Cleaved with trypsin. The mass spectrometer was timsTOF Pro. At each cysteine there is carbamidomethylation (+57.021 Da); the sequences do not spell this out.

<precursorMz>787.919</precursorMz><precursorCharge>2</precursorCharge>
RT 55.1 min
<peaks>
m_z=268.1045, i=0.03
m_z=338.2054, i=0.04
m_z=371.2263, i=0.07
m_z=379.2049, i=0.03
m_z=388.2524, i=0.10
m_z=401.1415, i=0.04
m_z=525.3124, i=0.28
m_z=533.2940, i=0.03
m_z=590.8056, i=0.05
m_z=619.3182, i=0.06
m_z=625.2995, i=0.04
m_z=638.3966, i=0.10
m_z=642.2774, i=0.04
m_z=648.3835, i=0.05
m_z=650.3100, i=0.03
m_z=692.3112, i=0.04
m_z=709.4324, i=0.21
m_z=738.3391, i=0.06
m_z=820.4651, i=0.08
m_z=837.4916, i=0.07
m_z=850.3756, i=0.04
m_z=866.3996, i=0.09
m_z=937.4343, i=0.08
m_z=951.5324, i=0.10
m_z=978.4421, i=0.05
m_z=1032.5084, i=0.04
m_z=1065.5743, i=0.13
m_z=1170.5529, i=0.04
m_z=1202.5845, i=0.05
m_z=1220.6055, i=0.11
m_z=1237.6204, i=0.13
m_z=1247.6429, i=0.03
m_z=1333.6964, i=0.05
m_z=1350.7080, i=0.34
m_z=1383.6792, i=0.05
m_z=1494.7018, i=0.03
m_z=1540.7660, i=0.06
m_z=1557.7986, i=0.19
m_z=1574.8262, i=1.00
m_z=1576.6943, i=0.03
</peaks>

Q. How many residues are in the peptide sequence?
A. Its length is 14 residues.

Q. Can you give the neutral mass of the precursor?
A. 1573.823 Da. Working: subtract the proton mass 1.00728 from the m/z, then multiply by 2.

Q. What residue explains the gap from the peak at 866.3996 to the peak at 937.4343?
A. Taking the difference yields 71.0347, in agreement with alanine (A), residue mass 71.0371.

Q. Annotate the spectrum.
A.
* 388.2524 = y3
* 525.3124 = y4
* 638.3966 = y5
* 709.4324 = y6
* 837.4916 = y7
* 951.5324 = y8
* 1065.5743 = y9
* 533.2940 = y9²⁺
* 590.8056 = y10²⁺
* 1237.6204 = y11
* 619.3182 = y11²⁺
* 1350.7080 = y12
* 338.2054 = b3
* 738.3391 = b7
* 866.3996 = b8
* 937.4343 = b9
* 371.2263 = y3-NH3
* 820.4651 = y7-NH3
* 1220.6055 = y11-NH3
* 1032.5084 = b10-H2O
* 1170.5529 = b11-NH3
* 1574.8262 = prec
* 379.2049 = LHQ internal
* 401.1415 = GDNN internal

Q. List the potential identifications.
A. [Gln->pyro-Glu]-QILGDNNQALHQLK, 99%

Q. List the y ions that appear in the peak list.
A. y3, y4, y5, y6, y7, y8, y9, y10, y11 and y12.

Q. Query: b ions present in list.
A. b3, b7, b8 and b9.

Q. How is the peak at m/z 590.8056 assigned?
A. m/z 590.8056 represents y10²⁺, namely the last 10 residues (DNNQALHQLK), charge 2+.

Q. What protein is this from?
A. Uncharacterized protein (LOC110530587, A0A8C7VW61, Oncorhynchus mykiss), residues 70 to 83 (other genes whose proteins hold it: 2).